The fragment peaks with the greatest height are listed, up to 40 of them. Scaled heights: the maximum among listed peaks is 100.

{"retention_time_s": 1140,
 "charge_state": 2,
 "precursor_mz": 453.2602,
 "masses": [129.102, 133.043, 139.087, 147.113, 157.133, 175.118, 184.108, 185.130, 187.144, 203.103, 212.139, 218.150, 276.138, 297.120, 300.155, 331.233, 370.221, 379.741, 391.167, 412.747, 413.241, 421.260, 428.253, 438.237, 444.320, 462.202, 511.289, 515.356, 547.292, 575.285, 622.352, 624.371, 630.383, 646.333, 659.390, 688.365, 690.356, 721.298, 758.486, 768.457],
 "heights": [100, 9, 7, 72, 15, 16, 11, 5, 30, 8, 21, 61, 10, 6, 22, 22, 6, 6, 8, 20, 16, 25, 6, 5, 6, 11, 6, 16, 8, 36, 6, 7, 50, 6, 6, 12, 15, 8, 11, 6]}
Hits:
1. M(+15.99)KDAIIAK	0.99
Modified residues: oxidation on M1 | Explained intensity: 77% | Bond coverage: 7 of 7 | Protein's organism: Homo sapiens | Precursor neutral mass: 904.506 Da | Order not fixed by the main ion series: none
Annotated peaks:
129.102 → y1-18
147.113 → y1
157.133 → internal AI-28
185.130 → internal AI
212.139 → b2-64
218.150 → y2
276.138 → b2
300.155 → internal DAI
331.233 → y3
379.741 → y7^2
391.167 → b3
413.241 → internal DAII
421.260 → p-64^2
428.253 → internal KDAI
444.320 → y4
462.202 → b4
511.289 → b5-64
515.356 → y5
547.292 → a5
575.285 → b5
624.371 → b6-64
630.383 → y6
688.365 → b6
758.486 → y7

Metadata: Taxon: Homo sapiens. The sample: strain: ARPE-19; material: small extracellular vesicles. Digest: trypsin. The spectra were recorded on Q Exactive HF.